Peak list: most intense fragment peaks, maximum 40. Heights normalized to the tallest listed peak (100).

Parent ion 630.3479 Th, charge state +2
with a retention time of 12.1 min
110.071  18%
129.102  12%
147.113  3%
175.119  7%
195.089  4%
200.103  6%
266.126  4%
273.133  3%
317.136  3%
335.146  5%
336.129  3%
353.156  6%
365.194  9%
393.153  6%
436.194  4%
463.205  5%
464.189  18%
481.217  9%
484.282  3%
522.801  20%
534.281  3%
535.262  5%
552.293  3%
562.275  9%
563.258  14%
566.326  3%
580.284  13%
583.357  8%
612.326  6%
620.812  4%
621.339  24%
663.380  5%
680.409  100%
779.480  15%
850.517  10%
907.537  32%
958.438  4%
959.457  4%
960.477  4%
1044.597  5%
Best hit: QSHGAVPPPTLR [99%]
Molecular formula: C55H90N18O16; Calculated mass: 1258.6782 Da; Measured neutral mass: 1258.681 Da
Peaks accounted for:
110.071: imm H
175.119: y1
195.089: HG internal
266.126: HGA internal
335.146: b3-H2O
336.129: b3-NH3
353.156: b3
365.194: HGAV internal
393.153: b4-NH3
463.205: b5-H2O
464.189: b5-NH3
481.217: b5
522.801: y10(2+)
534.281: b11-H2O(2+)
552.293: a6
562.275: b6-H2O
563.258: b6-NH3
580.284: b6
583.357: y5
621.339: precursor-H2O(2+)
663.380: y6-NH3
680.409: y6
779.480: y7
850.517: y8
907.537: y9
1044.597: y10

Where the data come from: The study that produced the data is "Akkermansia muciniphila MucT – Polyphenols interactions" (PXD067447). The sample is from Akkermansia muciniphila ATCC BAA-835. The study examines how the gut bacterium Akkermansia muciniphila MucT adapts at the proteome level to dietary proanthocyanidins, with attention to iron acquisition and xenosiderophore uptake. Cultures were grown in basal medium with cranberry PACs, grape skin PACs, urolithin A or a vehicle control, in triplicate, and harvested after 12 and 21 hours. Enzyme: trypsin. Fragmentation by HCD; spectra measured on Orbitrap Exploris 480.